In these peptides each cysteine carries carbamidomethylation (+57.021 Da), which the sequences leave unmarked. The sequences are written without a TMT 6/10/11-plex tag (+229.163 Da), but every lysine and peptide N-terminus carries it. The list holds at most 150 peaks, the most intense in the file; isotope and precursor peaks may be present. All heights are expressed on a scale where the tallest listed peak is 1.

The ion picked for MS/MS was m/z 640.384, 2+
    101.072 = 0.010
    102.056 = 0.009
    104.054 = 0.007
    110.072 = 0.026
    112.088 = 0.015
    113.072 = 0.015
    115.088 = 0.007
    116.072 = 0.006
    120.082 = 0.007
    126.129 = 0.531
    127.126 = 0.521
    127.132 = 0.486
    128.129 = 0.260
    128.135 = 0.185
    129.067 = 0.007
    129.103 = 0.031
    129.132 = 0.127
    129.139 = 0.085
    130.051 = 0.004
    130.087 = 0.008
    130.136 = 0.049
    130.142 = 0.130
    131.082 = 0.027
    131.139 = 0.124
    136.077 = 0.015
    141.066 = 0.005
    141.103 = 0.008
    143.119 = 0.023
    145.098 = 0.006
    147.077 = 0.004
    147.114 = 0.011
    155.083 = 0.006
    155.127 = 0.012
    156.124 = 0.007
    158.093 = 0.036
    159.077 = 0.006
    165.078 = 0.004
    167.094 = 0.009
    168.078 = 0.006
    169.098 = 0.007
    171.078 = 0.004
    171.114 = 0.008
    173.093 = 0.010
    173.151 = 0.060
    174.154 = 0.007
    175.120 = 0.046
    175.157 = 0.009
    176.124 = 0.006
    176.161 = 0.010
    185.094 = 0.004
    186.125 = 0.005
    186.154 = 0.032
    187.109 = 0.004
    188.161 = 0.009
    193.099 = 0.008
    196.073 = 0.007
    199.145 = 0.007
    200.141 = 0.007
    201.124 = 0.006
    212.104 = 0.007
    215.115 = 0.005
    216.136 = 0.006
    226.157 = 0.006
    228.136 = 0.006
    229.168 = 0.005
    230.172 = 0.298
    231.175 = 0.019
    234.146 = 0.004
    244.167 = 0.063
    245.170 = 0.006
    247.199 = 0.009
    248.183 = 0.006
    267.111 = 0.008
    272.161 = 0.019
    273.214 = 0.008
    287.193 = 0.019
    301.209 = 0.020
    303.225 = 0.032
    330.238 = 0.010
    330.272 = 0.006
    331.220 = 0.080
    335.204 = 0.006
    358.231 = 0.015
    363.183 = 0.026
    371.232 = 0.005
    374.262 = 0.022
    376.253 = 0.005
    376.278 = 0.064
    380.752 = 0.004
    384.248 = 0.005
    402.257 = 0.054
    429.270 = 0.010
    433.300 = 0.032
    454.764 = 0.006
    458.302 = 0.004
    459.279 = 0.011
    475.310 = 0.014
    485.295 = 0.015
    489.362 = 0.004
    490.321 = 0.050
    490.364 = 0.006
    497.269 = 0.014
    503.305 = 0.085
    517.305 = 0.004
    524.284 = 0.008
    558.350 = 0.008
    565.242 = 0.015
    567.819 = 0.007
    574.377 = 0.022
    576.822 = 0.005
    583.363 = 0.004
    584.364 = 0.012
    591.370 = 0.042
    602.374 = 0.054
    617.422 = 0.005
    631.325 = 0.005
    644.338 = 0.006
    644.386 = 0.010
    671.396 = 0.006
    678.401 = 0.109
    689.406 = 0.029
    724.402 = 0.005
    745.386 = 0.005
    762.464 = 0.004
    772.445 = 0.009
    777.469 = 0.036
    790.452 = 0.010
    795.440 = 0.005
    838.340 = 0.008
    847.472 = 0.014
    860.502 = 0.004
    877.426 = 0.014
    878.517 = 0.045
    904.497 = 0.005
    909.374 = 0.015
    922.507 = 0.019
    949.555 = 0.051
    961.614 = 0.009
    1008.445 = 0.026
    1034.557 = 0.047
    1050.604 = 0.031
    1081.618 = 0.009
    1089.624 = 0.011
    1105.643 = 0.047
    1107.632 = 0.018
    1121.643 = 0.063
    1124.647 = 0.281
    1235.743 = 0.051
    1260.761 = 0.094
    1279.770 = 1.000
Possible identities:
1. TATVSTGGK: 99%
Mods: only the fixed ones; Molecular formula: C49[13C]8H100N12[15N]2O18; Calculated mass: 1278.7549 Da; Share of listed intensity explained: 73%; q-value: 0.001; Protein's organism: Cupriavidus necator; Order taken from the database: none
Fragment annotation:
126.129 tag reporter
127.126 tag reporter
127.132 tag reporter
128.129 tag reporter
128.135 tag reporter
129.132 tag reporter
129.139 tag reporter
130.136 tag reporter
130.142 tag reporter
131.139 tag reporter
230.172 cleaved tag
231.175 cleaved tag+i
272.161 ATV internal
303.225 a(1)
331.220 b(1)
374.262 a(2)
376.278 y(1)
384.248 b(2)-18
402.257 b(2)
433.300 y(2)
475.310 a(3)
485.295 b(3)-18
490.321 y(3)
503.305 b(3)
574.377 a(4)
584.364 b(4)-18
591.370 y(4)
602.374 b(4)
671.396 b(5)-18
678.401 y(5)
689.406 b(5)
762.464 a(6)
772.445 b(6)-18
777.469 y(6)
790.452 b(6)
847.472 b(7)
860.502 y(7)-18
878.517 y(7)
904.497 b(8)
949.555 y(8)
1279.770 precursor

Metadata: The specimen is from Cupriavidus necator H16. Recorded for this sample: strain: H16; material: cells. Digestion of the proteins employed trypsin. The mass spectrometer used for acquisition was Q Exactive. Peaks come from MaxQuant's processed lists, in which most multiply charged fragments are given as 1+.